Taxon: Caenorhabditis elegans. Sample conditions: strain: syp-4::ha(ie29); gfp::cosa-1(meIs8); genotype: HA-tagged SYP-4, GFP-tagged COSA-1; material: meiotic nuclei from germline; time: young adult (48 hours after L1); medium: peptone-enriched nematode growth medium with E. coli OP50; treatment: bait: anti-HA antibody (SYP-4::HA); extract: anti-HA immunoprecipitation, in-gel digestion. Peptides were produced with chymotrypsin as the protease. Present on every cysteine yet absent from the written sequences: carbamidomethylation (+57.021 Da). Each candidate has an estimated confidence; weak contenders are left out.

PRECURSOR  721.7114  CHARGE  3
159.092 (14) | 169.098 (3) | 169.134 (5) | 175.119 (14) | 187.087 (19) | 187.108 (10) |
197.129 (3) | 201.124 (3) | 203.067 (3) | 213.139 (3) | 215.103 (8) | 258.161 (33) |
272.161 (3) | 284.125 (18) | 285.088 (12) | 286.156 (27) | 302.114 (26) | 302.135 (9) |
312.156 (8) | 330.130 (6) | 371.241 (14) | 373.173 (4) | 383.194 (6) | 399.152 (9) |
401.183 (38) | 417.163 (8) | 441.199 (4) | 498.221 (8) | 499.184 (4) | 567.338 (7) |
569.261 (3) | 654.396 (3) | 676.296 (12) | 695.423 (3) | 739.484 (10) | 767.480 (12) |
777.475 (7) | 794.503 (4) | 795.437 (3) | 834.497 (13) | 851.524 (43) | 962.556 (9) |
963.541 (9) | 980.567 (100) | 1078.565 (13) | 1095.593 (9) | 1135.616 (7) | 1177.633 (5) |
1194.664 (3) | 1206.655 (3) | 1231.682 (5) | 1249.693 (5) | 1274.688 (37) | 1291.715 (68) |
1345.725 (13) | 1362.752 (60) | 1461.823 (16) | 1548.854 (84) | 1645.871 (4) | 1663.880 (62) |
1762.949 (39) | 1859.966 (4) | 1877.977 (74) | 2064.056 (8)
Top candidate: VWDVDSVAPVDEGPIGRPVR - 99%
Modified residues: none | Chemical formula: C96H151N27O30 | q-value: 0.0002 | Species: Caenorhabditis elegans | Neutral mass: 2162.112 Da | Order not shown by the fragments: P14-R17, P18-V19
Interpreted peaks:
159.092 (14) [immonium W] | 169.098 (3) [int(AP)] | 169.134 (5) [int(PV-CO)] | 175.119 (14) [y1] | 187.087 (19) [n/a] | 187.108 (10) [int(SV)] |
197.129 (3) [int(PV)] | 201.124 (3) [n/a] | 203.067 (3) [int(DS)] | 213.139 (3) [n/a] | 215.103 (8) [int(DV)] | 258.161 (33) [a2] |
272.161 (3) [n/a] | 284.125 (18) [int(EGP)] | 285.088 (12) [n/a] | 286.156 (27) [b2] | 302.114 (26) [int(WD)] | 302.135 (9) [int(VDS)] |
312.156 (8) [int(PVD)] | 330.130 (6) [int(DVD)] | 371.241 (14) [y3] | 373.173 (4) [int(DSVA)] | 383.194 (6) [int(APVD)] | 399.152 (9) [int(DEGP)] |
401.183 (38) [b3] | 417.163 (8) [int(DVDS)] | 441.199 (4) [int(PVDE)] | 498.221 (8) [int(PVDEG)] | 499.184 (4) [n/a] | 567.338 (7) [y5-NH3] |
569.261 (3) [n/a] | 654.396 (3) [n/a] | 676.296 (12) [n/a] | 695.423 (3) [n/a] | 739.484 (10) [n/a] | 767.480 (12) [n/a] |
777.475 (7) [y7-NH3] | 794.503 (4) [y7] | 795.437 (3) [n/a] | 834.497 (13) [y8-NH3] | 851.524 (43) [y8] | 962.556 (9) [y9-H2O] |
963.541 (9) [y9-NH3] | 980.567 (100) [y9] | 1078.565 (13) [y10-NH3] | 1095.593 (9) [y10] | 1135.616 (7) [n/a] | 1177.633 (5) [y11-NH3] |
1194.664 (3) [y11] | 1206.655 (3) [n/a] | 1231.682 (5) [n/a] | 1249.693 (5) [n/a] | 1274.688 (37) [y12-NH3] | 1291.715 (68) [y12] |
1345.725 (13) [y13-NH3] | 1362.752 (60) [y13] | 1461.823 (16) [y14] | 1548.854 (84) [y15] | 1645.871 (4) [y16-H2O] | 1663.880 (62) [y16] |
1762.949 (39) [y17] | 1859.966 (4) [y18-H2O] | 1877.977 (74) [y18] | 2064.056 (8) [y19]